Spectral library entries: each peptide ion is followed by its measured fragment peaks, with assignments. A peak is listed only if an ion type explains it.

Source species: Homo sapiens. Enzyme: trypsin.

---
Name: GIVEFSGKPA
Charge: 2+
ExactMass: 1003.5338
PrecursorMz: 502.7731
mass_to_charge: [273.154, 372.229, 399.222, 420.223, 459.255, 463.221, 606.324, 690.358, 717.353, 735.368, 834.438]
y: [30, 16, 10, 69, 58, 15, 86, 9, 13, 100, 32]
ion: ["int SGK", "y4", "b4", "int FSGK", "y5", "int VEFS", "y6", "b7", "y7-H2O", "y7", "y8"]
P(correct): 99%